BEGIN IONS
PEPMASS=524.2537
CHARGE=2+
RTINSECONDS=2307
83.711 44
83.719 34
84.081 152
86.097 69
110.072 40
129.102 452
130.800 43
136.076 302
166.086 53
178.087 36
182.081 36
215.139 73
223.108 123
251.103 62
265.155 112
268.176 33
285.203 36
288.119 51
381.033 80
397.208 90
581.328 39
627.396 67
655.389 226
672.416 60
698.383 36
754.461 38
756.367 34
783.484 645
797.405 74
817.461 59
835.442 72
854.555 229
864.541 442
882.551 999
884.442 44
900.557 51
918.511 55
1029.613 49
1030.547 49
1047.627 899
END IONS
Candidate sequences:
#1 YSSEAIKSY (confidence 90%)
Formula: C47H70N10O17 | Explained intensity: 16% | From protein: Unconventional myosin-VI (MYO6, Q9UM54) | Residues: 107-115 | Measured neutral mass: 1046.493 Da | Stretches of unproven order: S3-E4, A5-I6, K7-S8
Peak identities: 136.076 is immonium Y; 84.081 is immonium K-NH3; 223.108 is a2+; 397.208 is y3+; 797.405 is y7+; 86.097 is immonium L/I; 251.103 is b2+; 884.442 is y8+; 581.328 is y5+; 182.081 is y1+

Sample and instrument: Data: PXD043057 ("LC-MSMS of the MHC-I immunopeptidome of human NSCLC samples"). The origin of the sample is Homo sapiens. The sample: material: lung tumor tissue; clinical group: non-small cell lung carcinoma; extract: MHC class I immunoprecipitation (W6/32), eluted peptides. The samples were not digested with a protease. Acquired on orbitrap.